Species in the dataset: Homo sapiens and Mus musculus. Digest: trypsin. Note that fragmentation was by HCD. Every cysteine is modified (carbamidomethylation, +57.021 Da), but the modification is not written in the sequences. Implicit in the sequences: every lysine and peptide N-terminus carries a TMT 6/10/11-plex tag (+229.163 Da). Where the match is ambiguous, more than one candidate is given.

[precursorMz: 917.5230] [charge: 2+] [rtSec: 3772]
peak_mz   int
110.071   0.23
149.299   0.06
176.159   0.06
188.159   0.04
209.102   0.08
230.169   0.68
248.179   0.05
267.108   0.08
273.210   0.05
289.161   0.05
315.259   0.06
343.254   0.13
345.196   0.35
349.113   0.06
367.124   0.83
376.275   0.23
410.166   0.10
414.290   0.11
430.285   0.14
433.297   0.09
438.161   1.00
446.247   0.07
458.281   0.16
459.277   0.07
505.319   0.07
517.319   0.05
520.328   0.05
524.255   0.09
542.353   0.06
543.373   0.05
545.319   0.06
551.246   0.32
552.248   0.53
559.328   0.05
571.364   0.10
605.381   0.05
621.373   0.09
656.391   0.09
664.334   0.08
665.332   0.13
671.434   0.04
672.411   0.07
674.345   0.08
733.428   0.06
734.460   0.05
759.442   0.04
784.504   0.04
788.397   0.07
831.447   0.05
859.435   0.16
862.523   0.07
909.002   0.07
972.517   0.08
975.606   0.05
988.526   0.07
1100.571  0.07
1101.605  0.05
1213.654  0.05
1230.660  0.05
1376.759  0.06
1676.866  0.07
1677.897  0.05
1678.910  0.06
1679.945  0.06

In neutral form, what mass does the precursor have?
First m/z − 1.00728, then × 2: 1833.031 Da.

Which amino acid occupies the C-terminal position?
Residue: lysine (K).

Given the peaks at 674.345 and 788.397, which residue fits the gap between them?
The residue matching the gap of 114.052 is asparagine (N), residue mass 114.043.

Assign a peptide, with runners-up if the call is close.
* DTVENAIQITSGK	99%

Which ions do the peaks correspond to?
y1 at 376.275, y2 at 433.297, y3 at 520.328, y4 at 621.373, y5 at 734.460, y6 at 862.523, y7 at 975.606, b1 at 345.196, b2 at 446.247, b3 at 545.319, b4 at 674.345, b5 at 788.397, b6 at 859.435, b7 at 972.517, b8 at 1100.571, b9 at 1213.654, a3 at 517.319, precursor-NH3^2+ at 909.002, tag ion at 230.169

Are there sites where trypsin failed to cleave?
No.

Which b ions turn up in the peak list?
b1, b2, b3, b4, b5, b6, b7, b8 and b9.